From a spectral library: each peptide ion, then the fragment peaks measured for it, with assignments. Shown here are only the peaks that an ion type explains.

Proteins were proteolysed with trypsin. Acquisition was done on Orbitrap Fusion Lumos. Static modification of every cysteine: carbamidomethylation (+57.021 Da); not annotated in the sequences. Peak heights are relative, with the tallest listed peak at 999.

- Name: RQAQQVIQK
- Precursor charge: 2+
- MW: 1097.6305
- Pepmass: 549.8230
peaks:
peak 101.070 / 65 "immonium Q";
peak 129.102 / 136 "y1-H2O";
peak 147.112 / 92 "y1";
peak 257.160 / 217 "y2-H2O";
peak 258.144 / 176 "y2-NH3";
peak 275.171 / 225 "y2";
peak 306.663 / 170 "b5++";
peak 356.198 / 144 "b3";
peak 388.256 / 106 "y3";
peak 484.263 / 86 "b4";
peak 541.310 / 78 "parent-NH3++";
peak 612.322 / 250 "b5";
peak 683.400 / 162 "a6";
peak 711.396 / 469 "b6";
peak 824.477 / 556 "b7";
peak 952.532 / 111 "b8";
peak 1098.640 / 999 "parent"
$$$$
Assignment confidence: almost certain, 99%

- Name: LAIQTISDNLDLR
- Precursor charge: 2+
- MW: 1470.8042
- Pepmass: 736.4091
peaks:
peak 101.071 / 76 "immonium Q";
peak 157.133 / 154 "a2";
peak 175.119 / 100 "y1";
peak 185.128 / 308 "b2";
peak 212.102 / 84 "internal QT-H2O";
peak 215.139 / 20 "internal TI";
peak 230.113 / 61 "internal QT";
peak 242.150 / 187 "internal IQ";
peak 288.202 / 601 "y2";
peak 298.213 / 77 "b3";
peak 313.186 / 51 "internal AIQ";
peak 325.186 / 81 "internal IQT-H2O";
peak 343.197 / 65 "internal IQT";
peak 403.230 / 61 "y3";
peak 414.235 / 29 "internal AIQT";
peak 426.272 / 26 "b4";
peak 509.306 / 91 "b5-H2O";
peak 516.314 / 26 "y4";
peak 527.324 / 35 "b5";
peak 613.327 / 21 "y5-NH3";
peak 630.356 / 288 "y5";
peak 728.359 / 20 "y6-NH3";
peak 745.383 / 154 "y6";
peak 814.404 / 22 "y7-H2O";
peak 815.394 / 30 "y7-NH3";
peak 832.414 / 840 "y7";
peak 945.497 / 510 "y8";
peak 1029.531 / 28 "y9-NH3";
peak 1046.545 / 999 "y9";
peak 1156.598 / 195 "y10-H2O";
peak 1157.581 / 220 "y10-NH3";
peak 1174.603 / 398 "y10";
peak 1287.691 / 79 "y11"
$$$$
Assignment confidence: almost certain, 99%

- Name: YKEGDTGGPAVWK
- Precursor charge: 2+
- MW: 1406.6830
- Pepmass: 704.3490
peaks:
peak 129.102 / 999 "y1-H2O";
peak 130.086 / 59 "y1-NH3";
peak 136.076 / 148 "immonium Y";
peak 147.113 / 124 "y1";
peak 159.092 / 177 "immonium W";
peak 169.096 / 17 "internal PA";
peak 268.165 / 17 "internal PAV";
peak 275.138 / 69 "b2-NH3";
peak 283.140 / 26 "internal GGPA";
peak 292.165 / 261 "b2";
peak 315.179 / 29 "y2-H2O";
peak 316.164 / 52 "y2-NH3";
peak 333.191 / 371 "y2";
peak 403.199 / 31 "b3-H2O";
peak 421.208 / 167 "b3";
peak 430.192 / 21 "internal KEGD";
peak 432.260 / 74 "y3";
peak 593.251 / 53 "b5";
peak 600.352 / 92 "y5";
peak 657.372 / 54 "y6";
peak 714.394 / 114 "y7";
peak 808.347 / 21 "b8";
peak 815.441 / 208 "y8";
peak 930.466 / 64 "y9";
peak 976.429 / 128 "b10";
peak 987.487 / 347 "y10";
peak 1047.510 / 45 "a11";
peak 1057.494 / 39 "b11-H2O";
peak 1075.503 / 198 "b11";
peak 1098.520 / 142 "y11-H2O";
peak 1116.529 / 641 "y11";
peak 1226.604 / 39 "y12-H2O";
peak 1244.625 / 303 "y12";
peak 1261.573 / 25 "b12"
$$$$
Assignment confidence: almost certain, 99%

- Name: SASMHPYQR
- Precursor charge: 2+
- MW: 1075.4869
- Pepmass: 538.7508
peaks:
peak 104.052 / 16 "immonium M";
peak 110.071 / 234 "immonium H";
peak 131.081 / 116 "a2";
peak 159.076 / 86 "b2";
peak 175.118 / 75 "y1";
peak 218.112 / 12 "a3";
peak 228.097 / 75 "b3-H2O";
peak 235.119 / 20 "internal HP";
peak 241.110 / 20 "internal MH-CO";
peak 246.108 / 123 "b3";
peak 269.105 / 30 "internal MH";
peak 282.149 / 15 "y4++";
peak 286.151 / 20 "y2-NH3";
peak 303.176 / 20 "y2";
peak 338.130 / 13 "internal SMH-H2O";
peak 356.140 / 31 "internal SMH";
peak 359.136 / 13 "b4-H2O";
peak 389.180 / 11 "internal PYQ";
peak 416.199 / 12 "y6++";
peak 466.238 / 33 "y3";
peak 486.212 / 134 "a5";
peak 496.197 / 22 "b5-H2O";
peak 514.207 / 85 "b5";
peak 529.747 / 14 "parent-H2O++";
peak 546.264 / 55 "y4-NH3";
peak 563.292 / 999 "y4";
peak 700.350 / 451 "y5";
peak 831.393 / 78 "y6";
peak 918.421 / 250 "y7";
peak 989.463 / 35 "y8";
peak 1076.491 / 260 "parent"
$$$$
Assignment confidence: almost certain, 99%

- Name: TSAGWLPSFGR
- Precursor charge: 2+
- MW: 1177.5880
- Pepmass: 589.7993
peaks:
peak 120.081 / 267 "immonium F";
peak 159.091 / 100 "immonium W";
peak 161.092 / 85 "a2";
peak 171.076 / 167 "b2-H2O";
peak 177.102 / 219 "internal FG-CO";
peak 189.087 / 92 "b2";
peak 205.097 / 67 "internal FG";
peak 242.113 / 140 "b3-H2O";
peak 315.143 / 62 "internal AGW";
peak 317.144 / 37 "b4";
peak 485.209 / 34 "b5-H2O";
peak 495.758 / 32 "y9++";
peak 496.260 / 38 "y9++ isotope";
peak 546.268 / 45 "y5-NH3";
peak 563.292 / 999 "y5";
peak 598.294 / 34 "b6-H2O";
peak 616.310 / 31 "b6";
peak 676.376 / 394 "y6";
peak 862.458 / 171 "y7";
peak 919.477 / 341 "y8";
peak 990.514 / 268 "y9"
$$$$
Assignment confidence: almost certain, 99%